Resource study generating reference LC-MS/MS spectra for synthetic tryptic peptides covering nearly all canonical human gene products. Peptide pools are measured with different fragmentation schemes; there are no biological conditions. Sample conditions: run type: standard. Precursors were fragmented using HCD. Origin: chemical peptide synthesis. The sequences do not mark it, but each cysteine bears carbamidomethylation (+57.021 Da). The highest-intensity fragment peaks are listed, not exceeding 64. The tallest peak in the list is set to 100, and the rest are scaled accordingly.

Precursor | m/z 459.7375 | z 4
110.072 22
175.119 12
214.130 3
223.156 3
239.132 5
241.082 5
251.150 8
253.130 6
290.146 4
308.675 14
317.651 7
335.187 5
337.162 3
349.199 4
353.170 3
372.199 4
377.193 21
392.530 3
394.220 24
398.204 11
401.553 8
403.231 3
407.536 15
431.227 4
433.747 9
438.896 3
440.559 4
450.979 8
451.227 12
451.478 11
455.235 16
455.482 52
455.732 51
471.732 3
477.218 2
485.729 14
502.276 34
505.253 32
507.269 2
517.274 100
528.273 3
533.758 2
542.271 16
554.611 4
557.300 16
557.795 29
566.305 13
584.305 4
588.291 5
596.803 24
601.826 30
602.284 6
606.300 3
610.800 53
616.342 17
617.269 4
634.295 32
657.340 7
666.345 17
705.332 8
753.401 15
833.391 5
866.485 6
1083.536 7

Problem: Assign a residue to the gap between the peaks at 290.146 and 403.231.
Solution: The difference is 113.085, which corresponds to leucine or isoleucine (L/I), residue mass 113.084.

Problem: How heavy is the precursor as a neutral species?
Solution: 1834.921 Da = 4 × (m/z − 1.00728).

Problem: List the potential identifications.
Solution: RGYQEAQHLHVGGLDR (confident)

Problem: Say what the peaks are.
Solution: immonium H at 110.07; y1 at 175.12; b2 at 214.13; internal HL-CO at 223.16; internal HL at 251.15; b4²⁺ at 253.13; y2 at 290.15; y6²⁺ at 308.68; b5²⁺ at 317.65; y9³⁺ at 335.19; internal AQH at 337.16; a3 at 349.20; b6²⁺ at 353.17; b3 at 377.19; y11³⁺ at 401.55; y3 at 403.23; b10³⁺ at 407.54; y8²⁺ at 433.75; b11³⁺ at 440.56; p-H2O⁴⁺ at 455.24; p-NH3⁴⁺ at 455.48; p-NH3⁴⁺+i at 455.73; b8-NH3²⁺ at 477.22; b8²⁺ at 485.73; y9²⁺ at 502.28; b4 at 505.25; y5 at 517.27; b9-NH3²⁺ at 533.76; b9²⁺ at 542.27; b15³⁺ at 554.61; y10-H2O²⁺ at 557.30; y10-NH3²⁺ at 557.80; y10²⁺ at 566.31; y11²⁺ at 601.83; b10-NH3²⁺ at 602.28; a5 at 606.30; b10²⁺ at 610.80; y6 at 616.34; b5-NH3 at 617.27; b5 at 634.30; y12-H2O²⁺ at 657.34; y12²⁺ at 666.35; b6 at 705.33; y7 at 753.40; b7 at 833.39; y8 at 866.49; b9 at 1083.54

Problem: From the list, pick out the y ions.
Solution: y1, y2, y3, y5, y6, y7, y8, y9, y10, y11 and y12.

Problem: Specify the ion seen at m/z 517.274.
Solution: The ion observed at m/z 517.274 is y5. It represents the last 5 residues (GGLDR), charge 1+.